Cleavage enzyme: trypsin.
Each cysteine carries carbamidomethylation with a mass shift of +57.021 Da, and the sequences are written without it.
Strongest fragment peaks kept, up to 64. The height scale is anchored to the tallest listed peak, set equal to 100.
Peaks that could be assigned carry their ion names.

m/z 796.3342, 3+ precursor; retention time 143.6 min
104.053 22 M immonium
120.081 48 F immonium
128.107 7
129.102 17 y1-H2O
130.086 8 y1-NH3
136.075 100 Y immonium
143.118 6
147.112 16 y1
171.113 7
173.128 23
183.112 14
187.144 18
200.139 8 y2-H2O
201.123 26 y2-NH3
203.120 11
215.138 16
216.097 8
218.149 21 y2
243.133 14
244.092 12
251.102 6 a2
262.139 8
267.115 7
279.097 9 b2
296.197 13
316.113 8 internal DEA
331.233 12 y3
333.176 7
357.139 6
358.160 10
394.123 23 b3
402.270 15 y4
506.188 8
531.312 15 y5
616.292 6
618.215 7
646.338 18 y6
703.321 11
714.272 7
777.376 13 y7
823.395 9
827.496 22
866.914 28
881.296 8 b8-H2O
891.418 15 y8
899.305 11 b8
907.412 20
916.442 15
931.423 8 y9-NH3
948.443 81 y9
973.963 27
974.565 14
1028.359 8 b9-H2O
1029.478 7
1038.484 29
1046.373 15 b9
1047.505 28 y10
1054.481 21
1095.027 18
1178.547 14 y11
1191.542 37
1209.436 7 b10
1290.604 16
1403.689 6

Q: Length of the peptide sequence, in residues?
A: The peptide is 21 residues long.

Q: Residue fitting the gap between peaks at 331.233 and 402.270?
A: For a gap of 71.037, the match is alanine (A), with residue mass 71.037.

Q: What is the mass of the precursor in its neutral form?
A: 2385.981 Da, i.e. (m/z − 1.00728) × 3.

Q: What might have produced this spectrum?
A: YDDM(ox)SEAAFYMVGNMDEAIAK
Conf.: confident, 99%

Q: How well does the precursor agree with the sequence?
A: Computed m/z 796.3341, giving +0.2 ppm error.

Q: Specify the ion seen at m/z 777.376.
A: That peak, m/z 777.376, is y7: the last 7 residues (MDEAIAK), charge 1+.